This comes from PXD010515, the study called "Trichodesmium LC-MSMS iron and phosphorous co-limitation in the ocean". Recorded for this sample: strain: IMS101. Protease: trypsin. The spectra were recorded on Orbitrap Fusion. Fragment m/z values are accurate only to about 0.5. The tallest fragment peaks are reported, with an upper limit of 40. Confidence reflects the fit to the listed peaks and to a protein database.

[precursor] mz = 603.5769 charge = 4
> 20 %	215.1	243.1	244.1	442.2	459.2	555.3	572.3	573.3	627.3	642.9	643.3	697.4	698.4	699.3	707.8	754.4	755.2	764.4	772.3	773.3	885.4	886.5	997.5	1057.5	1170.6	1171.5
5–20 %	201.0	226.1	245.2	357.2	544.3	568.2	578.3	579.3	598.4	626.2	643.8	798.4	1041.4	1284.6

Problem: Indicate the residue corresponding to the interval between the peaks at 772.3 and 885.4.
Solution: The match is leucine or isoleucine (L/I): gap 113.1, residue mass 113.1.

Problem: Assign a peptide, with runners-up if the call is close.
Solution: {"KSENIAEILEEGTYHVQILPK": "99%"}

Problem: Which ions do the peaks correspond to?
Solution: y2 (244.1), y3 (357.2), y5 (598.4), y6 (697.4), y8 (997.5), y10 2+ (578.3), y11 (1284.6), y11 2+ (642.9), y13 2+ (764.4), b4 (459.2), b5 (572.3), b6 (643.3), b7 (772.3), b8 (885.4), y2-H2O (226.1), b4-NH3 (442.2), b6-NH3 (626.2), b7-H2O (754.4), a5 (544.3), b5-NH3 or b10-H2O 2+ (555.3), b13 2+ or y12 2+ (707.8), b7 isotope (773.3), b8 isotope (886.5)

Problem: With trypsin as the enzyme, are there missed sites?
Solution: The sequence shows 1: after K1.